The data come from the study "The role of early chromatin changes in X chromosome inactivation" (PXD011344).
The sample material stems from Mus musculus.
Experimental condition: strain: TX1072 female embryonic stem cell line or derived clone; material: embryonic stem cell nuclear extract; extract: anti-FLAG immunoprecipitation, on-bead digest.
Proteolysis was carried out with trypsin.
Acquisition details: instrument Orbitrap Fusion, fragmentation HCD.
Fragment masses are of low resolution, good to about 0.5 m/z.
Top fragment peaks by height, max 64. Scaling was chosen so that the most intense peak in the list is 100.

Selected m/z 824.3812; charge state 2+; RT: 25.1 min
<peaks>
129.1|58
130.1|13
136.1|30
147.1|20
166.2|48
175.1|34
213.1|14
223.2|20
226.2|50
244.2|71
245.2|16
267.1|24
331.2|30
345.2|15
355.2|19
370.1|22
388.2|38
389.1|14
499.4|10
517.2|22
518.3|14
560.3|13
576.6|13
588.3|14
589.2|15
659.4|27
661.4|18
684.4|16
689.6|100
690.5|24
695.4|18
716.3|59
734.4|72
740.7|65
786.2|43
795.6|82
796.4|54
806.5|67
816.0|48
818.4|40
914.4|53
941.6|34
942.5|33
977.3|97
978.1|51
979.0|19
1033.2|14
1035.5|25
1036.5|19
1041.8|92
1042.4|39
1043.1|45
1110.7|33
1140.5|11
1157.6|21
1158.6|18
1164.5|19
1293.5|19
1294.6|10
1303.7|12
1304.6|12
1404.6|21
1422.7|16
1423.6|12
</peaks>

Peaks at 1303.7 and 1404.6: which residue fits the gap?
Peak-to-peak difference 100.9; matches threonine (T), residue mass 101.0.

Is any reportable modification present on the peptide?
Modifications to report: none.

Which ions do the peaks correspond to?
y1 +K 147.1, y2 +P 244.2, y3 +T 345.2, y6 +PEY 734.4, y8 +WD 1035.5, y9 +E 1164.5, y10 +E 1293.5, y11 +E 1422.7, b2 +PK 226.2, b3 +E 355.2, b7 914.4, b9 +PE 1140.5, b10 +Y 1303.7, b11 +T 1404.6, y1-H2O 129.1, immonium Y 136.1, y8 13C 1036.5, y10 13C 1294.6, y11 13C 1423.6

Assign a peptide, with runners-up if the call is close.
* PKEEEWDPEYTPK, confident, 99%

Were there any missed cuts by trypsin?
Missed cleavages: 1; C-terminal to K2.

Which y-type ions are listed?
y1, y2, y3, y6, y8, y9, y10 and y11.

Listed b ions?
b2, b3, b7, b9, b10 and b11.